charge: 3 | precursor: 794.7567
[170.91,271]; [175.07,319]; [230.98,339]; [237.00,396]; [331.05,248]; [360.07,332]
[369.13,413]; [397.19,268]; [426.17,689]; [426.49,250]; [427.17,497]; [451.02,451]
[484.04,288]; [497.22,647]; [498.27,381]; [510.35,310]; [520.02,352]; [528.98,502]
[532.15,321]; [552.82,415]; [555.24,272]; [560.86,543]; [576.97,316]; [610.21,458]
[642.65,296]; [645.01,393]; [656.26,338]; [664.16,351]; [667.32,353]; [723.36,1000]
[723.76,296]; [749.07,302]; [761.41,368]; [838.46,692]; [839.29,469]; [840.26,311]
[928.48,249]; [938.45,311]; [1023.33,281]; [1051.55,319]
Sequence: LAYSNPDLVTEELVDILAGPPR
Assignment confidence: 0.90
Also possible: none
Mods: none
Error: +0.2 ppm
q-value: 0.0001
Protein: Alpha/beta hydrolase fold (Tery_0931, Q117J8)
Protein positions: 157-178
Species: Trichodesmium erythraeum
Precursor neutral mass: 2381.248 Da
Order not fixed by the main ion series: L1-D7, L8-L13
Labelled peaks:
[170.91,271] ?; [175.07,319] y(1); [230.98,339] ?; [237.00,396] ?; [331.05,248] b(3)-NH3; [360.07,332] ?
[369.13,413] y(3); [397.19,268] ?; [426.17,689] y(4); [426.49,250] ?; [427.17,497] ?; [451.02,451] ?
[484.04,288] ?; [497.22,647] y(5); [498.27,381] ?; [510.35,310] ?; [520.02,352] ?; [528.98,502] ?
[532.15,321] b(5)-NH3; [552.82,415] ?; [555.24,272] ?; [560.86,543] ?; [576.97,316] ?; [610.21,458] y(6)
[642.65,296] ?; [645.01,393] ?; [656.26,338] ?; [664.16,351] ?; [667.32,353] ?; [723.36,1000] y(7)
[723.76,296] b(13)²⁺; [749.07,302] ?; [761.41,368] b(7); [838.46,692] y(8); [839.29,469] y(8) isotope; [840.26,311] ?
[928.48,249] ?; [938.45,311] ?; [1023.33,281] ?; [1051.55,319] ?

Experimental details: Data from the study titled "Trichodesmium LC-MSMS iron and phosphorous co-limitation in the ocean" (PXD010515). The sample material stems from Trichodesmium erythraeum IMS101. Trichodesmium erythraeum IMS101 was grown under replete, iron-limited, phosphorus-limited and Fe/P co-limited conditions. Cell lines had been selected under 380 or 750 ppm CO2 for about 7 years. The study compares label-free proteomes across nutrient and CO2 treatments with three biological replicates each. The peptides result from digestion with trypsin. Instrument: Orbitrap Fusion. Fragment tolerance: 0.5 m/z.